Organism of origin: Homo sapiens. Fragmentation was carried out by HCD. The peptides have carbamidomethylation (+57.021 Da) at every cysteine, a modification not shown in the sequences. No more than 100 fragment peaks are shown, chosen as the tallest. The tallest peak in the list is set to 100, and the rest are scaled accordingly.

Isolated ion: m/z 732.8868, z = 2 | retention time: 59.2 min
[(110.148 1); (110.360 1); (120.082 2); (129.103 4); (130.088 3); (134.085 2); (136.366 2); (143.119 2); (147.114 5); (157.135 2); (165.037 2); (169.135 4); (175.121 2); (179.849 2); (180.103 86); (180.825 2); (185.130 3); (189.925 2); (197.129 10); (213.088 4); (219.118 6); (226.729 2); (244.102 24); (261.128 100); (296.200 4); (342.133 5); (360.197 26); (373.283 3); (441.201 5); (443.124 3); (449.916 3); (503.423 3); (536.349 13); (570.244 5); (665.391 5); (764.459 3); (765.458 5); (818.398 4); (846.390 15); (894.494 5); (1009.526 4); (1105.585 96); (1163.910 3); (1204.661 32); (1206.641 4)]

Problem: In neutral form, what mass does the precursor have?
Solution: Mass (neutral) 1463.759 Da, computed as (m/z − 1.00728) × 2.

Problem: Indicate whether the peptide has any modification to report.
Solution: Yes. The peptide carries the following: oxidation on M2.

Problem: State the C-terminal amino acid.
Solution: K, lysine.

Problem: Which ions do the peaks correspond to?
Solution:
147.114,y1 +K
373.283,y3 +LL
536.349,y4 +Y
665.391,y5 +E
764.459,y6 +V
1105.585,y9 +PDE
1204.661,y10 +V
261.128,b2 +IM[Oxidation]
360.197,b3 +V
129.103,y1-H2O
130.088,y1-NH3
197.129,b2-CH4SO
296.200,b3-CH4SO
213.088,internal-PD
342.133,internal-PDE
441.201,internal-VPDE
570.244,internal-PDEVE

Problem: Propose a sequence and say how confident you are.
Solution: IM[Oxidation]VPDEVEYLLK (confidence 0.99)

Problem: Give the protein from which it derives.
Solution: Differentially expressed in FDCP 6 homolog (DEF6, Q9H4E7), residues 136 to 147.